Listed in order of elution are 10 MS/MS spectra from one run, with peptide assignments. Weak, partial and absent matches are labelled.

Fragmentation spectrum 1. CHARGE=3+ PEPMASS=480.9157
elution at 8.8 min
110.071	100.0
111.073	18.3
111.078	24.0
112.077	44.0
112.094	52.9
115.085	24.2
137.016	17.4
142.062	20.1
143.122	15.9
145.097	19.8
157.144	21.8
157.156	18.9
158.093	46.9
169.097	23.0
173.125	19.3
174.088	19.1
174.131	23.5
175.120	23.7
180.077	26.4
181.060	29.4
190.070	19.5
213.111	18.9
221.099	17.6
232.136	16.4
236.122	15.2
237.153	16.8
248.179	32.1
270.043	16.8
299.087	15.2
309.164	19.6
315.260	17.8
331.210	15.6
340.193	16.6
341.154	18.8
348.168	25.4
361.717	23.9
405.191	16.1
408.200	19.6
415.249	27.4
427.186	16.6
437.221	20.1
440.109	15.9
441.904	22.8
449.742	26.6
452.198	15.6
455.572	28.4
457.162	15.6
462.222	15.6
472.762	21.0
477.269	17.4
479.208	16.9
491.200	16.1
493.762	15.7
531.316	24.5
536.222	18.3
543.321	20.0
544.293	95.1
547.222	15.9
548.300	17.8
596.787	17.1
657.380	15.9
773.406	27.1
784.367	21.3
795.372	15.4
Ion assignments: no ion series assigned
Top candidate: no peptide assigned

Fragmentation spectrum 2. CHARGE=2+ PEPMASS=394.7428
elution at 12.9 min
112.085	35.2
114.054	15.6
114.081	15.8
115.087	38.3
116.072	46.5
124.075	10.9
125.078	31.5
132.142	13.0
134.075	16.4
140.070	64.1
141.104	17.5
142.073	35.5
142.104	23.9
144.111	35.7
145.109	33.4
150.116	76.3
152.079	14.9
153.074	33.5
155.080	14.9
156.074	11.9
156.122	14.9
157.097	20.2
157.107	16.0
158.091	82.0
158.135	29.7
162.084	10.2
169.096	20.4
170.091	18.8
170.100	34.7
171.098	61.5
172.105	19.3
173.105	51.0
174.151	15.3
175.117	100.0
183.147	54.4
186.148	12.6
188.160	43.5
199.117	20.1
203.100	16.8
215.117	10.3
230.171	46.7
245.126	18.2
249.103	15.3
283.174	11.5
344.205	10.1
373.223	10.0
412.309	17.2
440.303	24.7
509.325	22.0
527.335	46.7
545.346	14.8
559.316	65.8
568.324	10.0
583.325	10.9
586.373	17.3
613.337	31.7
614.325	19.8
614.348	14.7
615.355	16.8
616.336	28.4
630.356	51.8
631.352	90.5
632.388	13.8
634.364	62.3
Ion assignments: no ion series assigned
Top candidate: unknown

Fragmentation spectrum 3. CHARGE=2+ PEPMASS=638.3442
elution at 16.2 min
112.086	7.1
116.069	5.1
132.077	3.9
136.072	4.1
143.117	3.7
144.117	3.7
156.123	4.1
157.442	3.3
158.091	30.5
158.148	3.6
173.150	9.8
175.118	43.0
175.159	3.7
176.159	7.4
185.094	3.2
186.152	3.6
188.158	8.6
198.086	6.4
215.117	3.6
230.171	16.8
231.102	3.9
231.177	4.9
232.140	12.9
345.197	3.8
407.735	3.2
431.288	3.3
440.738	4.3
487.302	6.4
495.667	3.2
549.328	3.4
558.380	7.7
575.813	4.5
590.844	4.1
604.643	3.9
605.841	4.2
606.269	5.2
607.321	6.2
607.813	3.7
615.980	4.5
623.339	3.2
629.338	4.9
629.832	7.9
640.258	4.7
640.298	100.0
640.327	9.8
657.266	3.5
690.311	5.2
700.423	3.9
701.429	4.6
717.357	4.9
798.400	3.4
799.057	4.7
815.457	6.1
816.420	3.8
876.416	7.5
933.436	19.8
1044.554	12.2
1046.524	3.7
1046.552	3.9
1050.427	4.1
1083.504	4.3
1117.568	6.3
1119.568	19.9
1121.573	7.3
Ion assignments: 175.118 y1; 232.140 y2; 690.311 y6; 876.416 y8; 933.436 y9; 487.302 b3; 700.423 b5; 1044.554 b8; 158.091 y1-17; 215.117 y2-17; 629.338 parent-18^2; 629.832 parent-17^2; 112.086 imm. R-17; 230.171 tag ion
Top candidate: [+229.1629]-LGSVNNTEGR (confidence 85%)

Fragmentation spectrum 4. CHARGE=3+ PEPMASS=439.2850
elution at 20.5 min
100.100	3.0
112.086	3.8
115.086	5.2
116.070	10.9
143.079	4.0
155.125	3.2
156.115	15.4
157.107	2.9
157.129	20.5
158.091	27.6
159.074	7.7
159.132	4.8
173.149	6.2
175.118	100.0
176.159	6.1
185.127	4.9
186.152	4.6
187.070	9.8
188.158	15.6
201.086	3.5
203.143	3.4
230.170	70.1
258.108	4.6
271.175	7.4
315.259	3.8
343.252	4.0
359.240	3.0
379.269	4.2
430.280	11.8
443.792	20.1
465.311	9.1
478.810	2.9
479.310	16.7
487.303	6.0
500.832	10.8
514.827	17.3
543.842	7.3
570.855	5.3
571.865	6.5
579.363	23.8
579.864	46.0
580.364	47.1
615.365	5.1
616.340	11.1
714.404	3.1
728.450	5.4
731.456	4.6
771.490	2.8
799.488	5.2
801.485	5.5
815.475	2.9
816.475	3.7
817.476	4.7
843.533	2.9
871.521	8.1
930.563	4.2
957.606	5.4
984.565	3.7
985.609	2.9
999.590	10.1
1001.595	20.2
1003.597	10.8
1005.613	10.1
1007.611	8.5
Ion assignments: 175.118 y1; 359.240 y3; 430.280 y4; 616.340 y6; 487.303 y7^2; 343.252 b1; 379.269 b3^2; 443.792 b4^2; 957.606 b5; 479.310 b5^2; 514.827 b6^2; 157.107 y1-18; 158.091 y1-17; 271.175 y2-17; 315.259 a1; 258.108 internal GEA; 615.365 internal K[+229.1629]GEA; 112.086 imm. R-17; 230.170 tag ion
Top candidate: [+229.1629]-LK[+229.1629]GEAALR (confidence 95%)

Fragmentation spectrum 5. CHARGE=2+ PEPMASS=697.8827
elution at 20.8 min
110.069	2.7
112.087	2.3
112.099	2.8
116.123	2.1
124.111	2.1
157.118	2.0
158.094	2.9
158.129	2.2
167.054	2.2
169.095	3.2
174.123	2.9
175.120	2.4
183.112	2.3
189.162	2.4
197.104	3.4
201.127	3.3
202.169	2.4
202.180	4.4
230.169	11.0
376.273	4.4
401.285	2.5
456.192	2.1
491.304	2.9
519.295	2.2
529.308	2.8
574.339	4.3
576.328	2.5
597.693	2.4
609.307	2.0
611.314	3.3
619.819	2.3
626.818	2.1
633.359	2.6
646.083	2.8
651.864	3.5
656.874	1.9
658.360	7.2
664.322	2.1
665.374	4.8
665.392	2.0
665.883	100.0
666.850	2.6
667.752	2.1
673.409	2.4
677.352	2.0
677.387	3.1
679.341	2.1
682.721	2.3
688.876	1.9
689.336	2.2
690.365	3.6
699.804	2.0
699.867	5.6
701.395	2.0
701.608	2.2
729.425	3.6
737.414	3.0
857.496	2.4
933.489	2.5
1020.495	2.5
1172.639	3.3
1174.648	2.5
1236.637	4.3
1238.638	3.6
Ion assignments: 376.273 y1; 491.304 y2; 737.414 y4; 529.308 b3; 658.360 b4; 574.339 y3-64; 673.409 y4-64; 665.883 parent-64^2; 688.876 parent-18^2; 230.169 tag ion
Top candidate: [+229.1629]-AVEEVM[+15.9949]DK[+229.1629] (confidence 35%)

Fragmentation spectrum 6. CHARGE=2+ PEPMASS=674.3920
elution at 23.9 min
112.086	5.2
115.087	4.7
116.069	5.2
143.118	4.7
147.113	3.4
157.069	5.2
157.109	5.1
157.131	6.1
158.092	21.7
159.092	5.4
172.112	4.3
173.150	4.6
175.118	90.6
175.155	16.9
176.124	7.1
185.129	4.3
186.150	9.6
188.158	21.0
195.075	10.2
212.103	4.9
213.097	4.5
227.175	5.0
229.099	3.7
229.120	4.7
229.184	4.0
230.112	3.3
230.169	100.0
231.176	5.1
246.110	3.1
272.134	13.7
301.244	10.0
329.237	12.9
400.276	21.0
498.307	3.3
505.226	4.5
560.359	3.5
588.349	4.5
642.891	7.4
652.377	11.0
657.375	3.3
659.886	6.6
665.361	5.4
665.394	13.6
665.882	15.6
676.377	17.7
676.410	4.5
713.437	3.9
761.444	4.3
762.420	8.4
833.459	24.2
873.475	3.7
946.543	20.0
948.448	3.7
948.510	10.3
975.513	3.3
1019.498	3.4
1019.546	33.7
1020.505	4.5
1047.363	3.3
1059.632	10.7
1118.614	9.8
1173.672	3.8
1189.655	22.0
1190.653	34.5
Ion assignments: 175.118 y1; 948.510 y9; 1019.546 y10; 329.237 b1; 400.276 b2; 588.349 b4; 762.420 b6; 833.459 b7; 946.543 b8; 1059.632 b9; 1173.672 b10; 157.109 y1-18; 158.092 y1-17; 272.134 y2-17; 498.307 y4-17; 657.375 b5-18; 301.244 a1; 560.359 a4; 665.394 parent-18^2; 665.882 parent-17^2; 185.129 internal AL; 227.175 internal LI; 246.110 internal SSA; 112.086 imm. R-17; 230.169 tag ion
Top candidate: [+229.1629]-VASTSSALINR (confidence 95%)

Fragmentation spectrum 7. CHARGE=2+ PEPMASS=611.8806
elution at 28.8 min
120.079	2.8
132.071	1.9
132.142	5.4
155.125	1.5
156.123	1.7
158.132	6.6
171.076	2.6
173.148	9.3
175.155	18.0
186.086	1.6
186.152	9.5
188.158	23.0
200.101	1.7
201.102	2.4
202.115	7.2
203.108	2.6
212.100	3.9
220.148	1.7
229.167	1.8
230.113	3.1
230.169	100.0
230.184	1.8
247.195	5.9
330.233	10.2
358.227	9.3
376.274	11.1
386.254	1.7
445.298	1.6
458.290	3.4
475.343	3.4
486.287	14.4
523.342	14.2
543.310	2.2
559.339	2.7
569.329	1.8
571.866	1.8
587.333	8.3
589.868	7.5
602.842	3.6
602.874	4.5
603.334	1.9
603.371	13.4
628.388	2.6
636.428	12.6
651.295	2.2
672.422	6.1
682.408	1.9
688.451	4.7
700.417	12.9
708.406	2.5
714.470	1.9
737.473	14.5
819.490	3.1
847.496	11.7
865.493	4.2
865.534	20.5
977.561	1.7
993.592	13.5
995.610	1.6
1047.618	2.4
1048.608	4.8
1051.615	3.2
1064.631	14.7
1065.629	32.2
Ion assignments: 376.274 y1; 523.342 y2; 636.428 y3; 737.473 y4; 865.534 y5; 358.227 b2; 486.287 b3; 587.333 b4; 700.417 b5; 682.408 b5-18; 330.233 a2; 458.290 a3; 559.339 a4; 672.422 a5; 602.874 parent-18^2; 603.371 parent-17^2; 120.079 imm. F; 230.169 tag ion
Top candidate: [+229.1629]-AGQTIFK[+229.1629] (confidence 65%)

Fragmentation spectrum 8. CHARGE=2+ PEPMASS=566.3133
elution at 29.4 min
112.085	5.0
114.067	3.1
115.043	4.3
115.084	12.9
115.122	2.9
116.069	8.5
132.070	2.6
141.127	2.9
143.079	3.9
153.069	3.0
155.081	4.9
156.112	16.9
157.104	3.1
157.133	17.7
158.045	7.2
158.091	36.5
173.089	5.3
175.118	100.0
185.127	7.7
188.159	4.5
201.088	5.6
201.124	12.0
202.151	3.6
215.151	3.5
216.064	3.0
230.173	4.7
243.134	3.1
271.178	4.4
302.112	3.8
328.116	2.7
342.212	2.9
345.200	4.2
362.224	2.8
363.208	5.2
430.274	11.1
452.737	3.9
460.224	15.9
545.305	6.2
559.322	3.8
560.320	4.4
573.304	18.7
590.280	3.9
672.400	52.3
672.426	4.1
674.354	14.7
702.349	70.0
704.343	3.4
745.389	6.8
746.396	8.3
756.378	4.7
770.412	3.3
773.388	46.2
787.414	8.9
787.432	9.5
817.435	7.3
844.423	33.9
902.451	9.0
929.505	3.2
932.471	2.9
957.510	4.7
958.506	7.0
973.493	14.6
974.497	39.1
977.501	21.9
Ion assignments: 175.118 y1; 430.274 y4; 559.322 y5; 672.400 y6; 787.432 y7; 345.200 b1; 460.224 b2; 573.304 b3; 702.349 b4; 773.388 b5; 844.423 b6; 957.510 b7; 158.091 y1-17; 271.178 y2-17; 342.212 y3-17; 770.412 y7-17; 545.305 a3; 674.354 a4; 745.389 a5; 157.133 internal AL-28; 185.127 internal AL; 201.088 internal EA; 243.134 internal LE; 112.085 imm. R-17
Top candidate: [+229.1629]-DDLEAALR (confidence 95%)

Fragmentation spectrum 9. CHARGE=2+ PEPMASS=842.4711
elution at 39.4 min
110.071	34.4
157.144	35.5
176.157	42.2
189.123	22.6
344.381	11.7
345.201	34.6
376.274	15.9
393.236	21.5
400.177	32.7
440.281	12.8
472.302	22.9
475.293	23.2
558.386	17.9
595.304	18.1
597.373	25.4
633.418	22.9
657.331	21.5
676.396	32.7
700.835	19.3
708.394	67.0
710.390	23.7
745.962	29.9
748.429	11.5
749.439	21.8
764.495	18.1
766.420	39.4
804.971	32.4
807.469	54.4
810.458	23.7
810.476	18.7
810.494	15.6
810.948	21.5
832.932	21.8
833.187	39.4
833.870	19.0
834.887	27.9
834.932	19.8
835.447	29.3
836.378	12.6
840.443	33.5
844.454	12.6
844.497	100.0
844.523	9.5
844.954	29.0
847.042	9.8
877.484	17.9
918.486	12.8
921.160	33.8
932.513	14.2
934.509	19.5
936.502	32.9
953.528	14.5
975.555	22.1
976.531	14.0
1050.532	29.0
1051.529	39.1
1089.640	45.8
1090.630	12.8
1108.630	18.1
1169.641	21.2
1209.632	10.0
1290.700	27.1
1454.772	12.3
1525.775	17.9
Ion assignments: 376.274 y1; 633.418 y4; 748.429 y5; 877.484 y6; 1089.640 y8; 393.236 b1; 595.304 b3; 708.394 b4; 807.469 b5; 936.502 b6; 1051.529 b7; 558.386 y3-18; 918.486 b6-18
Top candidate: [+229.1629]-YAMLVEDGTVK[+229.1629] (confidence 80%)

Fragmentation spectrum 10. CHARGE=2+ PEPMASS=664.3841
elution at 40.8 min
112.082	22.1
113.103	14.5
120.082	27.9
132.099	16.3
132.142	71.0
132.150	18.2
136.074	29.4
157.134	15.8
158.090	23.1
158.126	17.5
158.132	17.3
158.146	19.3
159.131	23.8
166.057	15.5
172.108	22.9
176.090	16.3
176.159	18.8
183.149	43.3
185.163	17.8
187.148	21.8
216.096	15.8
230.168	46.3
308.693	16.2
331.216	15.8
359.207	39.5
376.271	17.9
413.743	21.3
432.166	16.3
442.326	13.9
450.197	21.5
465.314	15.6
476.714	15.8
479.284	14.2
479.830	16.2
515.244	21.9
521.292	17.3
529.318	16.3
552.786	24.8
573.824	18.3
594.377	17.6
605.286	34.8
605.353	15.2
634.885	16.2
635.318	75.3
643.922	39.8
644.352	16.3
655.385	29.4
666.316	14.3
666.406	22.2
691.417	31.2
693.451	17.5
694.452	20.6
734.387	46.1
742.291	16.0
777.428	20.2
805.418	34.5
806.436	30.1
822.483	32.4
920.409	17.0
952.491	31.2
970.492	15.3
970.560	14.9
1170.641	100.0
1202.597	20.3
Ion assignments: 376.271 y1; 594.377 y3; 693.451 y4; 822.483 y5; 359.207 b1; 635.318 b3; 734.387 b4; 805.418 b5; 952.491 b6; 331.216 a1; 777.428 a5; 655.385 parent-18^2; 120.082 imm. F; 230.168 tag ion
Top candidate: [+229.1629]-EFEVAFK[+229.1629] (confidence 85%)

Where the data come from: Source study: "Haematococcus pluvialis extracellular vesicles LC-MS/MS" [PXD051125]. The study profiles the proteins of extracellular vesicles isolated from the culture medium of the microalga Haematococcus pluvialis at three growth stages (green vegetative motile, green nonmotile, red nonmotile cyst), grown under high light and sodium acetate stress. Two biological replicates per stage were TMT-labelled, pooled, and fractionated by HPLC before LC-MS/MS. The peptides come from proteins digested with trypsin.